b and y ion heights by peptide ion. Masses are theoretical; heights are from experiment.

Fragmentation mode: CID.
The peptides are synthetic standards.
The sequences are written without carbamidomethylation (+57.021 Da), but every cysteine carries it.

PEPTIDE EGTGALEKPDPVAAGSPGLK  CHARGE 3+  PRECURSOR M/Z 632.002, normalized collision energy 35
315.184 1 y(7)^2+
350.703 10 y(8)^2+
414.271 17 y(4)
416.178 6 b(5)
448.764 36 y(10)^2+
499.743 6 b(10)^2+
501.303 9 y(5)
529.262 4 b(6)
548.269 3 b(11)^2+
554.803 9 y(12)^2+
558.325 71 y(6)
597.804 41 b(12)^2+
618.851 19 y(13)^2+
658.304 8 b(7)
668.841 21 b(14)^2+
683.372 19 y(14)^2+
697.352 2 b(15)^2+
700.399 100 y(8)
739.914 56 y(15)^2+
740.868 10 b(16)^2+
775.433 13 y(16)^2+
786.399 5 b(8)
799.467 4 y(9)
803.944 17 y(17)^2+
854.467 5 y(18)^2+
874.447 1 b(19)^2+
896.520 9 y(10)
998.479 11 b(10)
1194.600 1 b(12)

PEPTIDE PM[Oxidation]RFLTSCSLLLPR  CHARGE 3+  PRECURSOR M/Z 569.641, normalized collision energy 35
175.119 5 y(1)
201.102 4 b(3)^2+
245.095 3 b(2)
272.172 20 y(2)
274.636 1 b(4)^2+
306.216 2 y(5)^2+
331.178 10 b(5)^2+
349.732 2 y(6)^2+
381.702 10 b(6)^2+
385.256 53 y(3)
401.197 5 b(3)
425.218 6 b(7)^2+
429.747 9 y(7)^2+
473.263 7 y(8)^2+
498.340 100 y(4)
505.233 18 b(8)^2+
523.787 5 y(9)^2+
548.265 56 b(4)
605.291 36 b(10)^2+
611.424 34 y(5)
653.863 5 y(11)^2+
661.349 27 b(5)
698.456 45 y(6)
718.375 17 b(12)^2+
731.914 10 y(12)^2+
762.397 13 b(6)
766.902 3 b(13)^2+
805.431 10 y(13)^2+
849.429 6 b(7)
858.487 12 y(7)
945.519 8 y(8)
1009.459 3 b(8)
1046.566 2 y(9)
1096.491 2 b(9)
1209.575 1 b(10)

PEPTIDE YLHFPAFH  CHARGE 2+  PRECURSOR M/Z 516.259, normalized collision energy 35
156.077 7 y(1)
277.155 3 b(2)
303.145 2 y(2)
374.182 1 y(3)
378.185 100 y(6)^2+
414.214 23 b(3)
434.727 8 y(7)^2+
471.235 24 y(4)
561.282 10 b(4)
618.303 28 y(5)
729.372 2 b(6)
755.362 16 y(6)
876.440 13 b(7)

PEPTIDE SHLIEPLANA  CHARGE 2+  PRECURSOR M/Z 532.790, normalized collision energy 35
204.098 9 y(2)
275.135 5 y(3)
338.182 2 b(3)
395.727 6 b(7)^2+
431.245 15 b(8)^2+
451.266 8 b(4)
485.272 23 y(5)
488.267 100 b(9)^2+
489.274 12 y(9)^2+
580.309 23 b(5)
614.314 5 y(6)
677.362 1 b(6)
790.446 13 b(7)
861.483 25 b(8)

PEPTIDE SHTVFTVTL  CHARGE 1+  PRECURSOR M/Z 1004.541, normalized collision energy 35
326.146 1 b(3)
425.214 5 b(4)
572.283 13 b(5)
580.334 2 y(5)
673.330 13 b(6)
772.399 100 b(7)
873.446 56 b(8)

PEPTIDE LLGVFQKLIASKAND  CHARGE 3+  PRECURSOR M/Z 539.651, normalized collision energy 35
227.175 7 b(2)
284.197 2 b(3)
303.148 1 y(6)^2+
359.690 3 y(7)^2+
383.265 4 b(4)
393.747 1 b(7)^2+
447.220 3 y(4)
450.289 12 b(8)^2+
480.280 2 y(9)^2+
506.831 24 b(9)^2+
530.334 6 b(5)
534.252 3 y(5)
585.866 2 b(11)^2+
605.289 30 y(6)
617.843 16 y(11)^2+
658.392 3 b(6)
667.377 4 y(12)^2+
695.888 100 y(13)^2+
718.373 10 y(7)
742.453 6 b(14)^2+
752.430 6 y(14)^2+
786.487 3 b(7)
899.571 8 b(8)

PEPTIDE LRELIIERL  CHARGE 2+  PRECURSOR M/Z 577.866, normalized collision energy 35
270.192 4 b(2)
288.203 9 y(2)
399.235 5 b(3)
417.246 3 y(3)
434.269 1 b(7)^2+
512.319 38 b(4)
521.324 100 y(8)^2+
530.330 8 y(4)
625.403 9 b(5)
643.414 7 y(5)
738.487 7 b(6)
756.498 7 y(6)
867.530 17 b(7)
885.540 13 y(7)
1023.631 3 b(8)

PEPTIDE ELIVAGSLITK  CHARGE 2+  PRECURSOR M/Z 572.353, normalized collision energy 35
243.134 16 b(2)
248.160 7 y(2)
345.213 1 y(7)^2+
356.218 17 b(3)
361.245 25 y(3)
394.747 4 y(8)^2+
451.289 10 y(9)^2+
455.286 12 b(4)
474.329 7 y(4)
526.324 24 b(5)
561.361 9 y(5)
583.345 2 b(6)
618.382 100 y(6)
670.377 2 b(7)
689.419 87 y(7)
783.461 2 b(8)
788.488 56 y(8)
896.545 5 b(9)
901.572 20 y(9)
997.593 4 b(10)

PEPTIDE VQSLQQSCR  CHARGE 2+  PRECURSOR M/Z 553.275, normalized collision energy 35
175.119 2 y(1)
228.134 37 b(2)
315.166 9 b(3)
335.150 8 y(2)
339.653 2 y(5)^2+
422.182 24 y(3)
428.250 5 b(4)
439.711 2 y(7)^2+
503.740 16 y(8)^2+
556.309 3 b(5)
678.299 38 y(5)
684.367 7 b(6)
771.400 2 b(7)
791.383 22 y(6)
878.415 100 y(7)
931.430 3 b(8)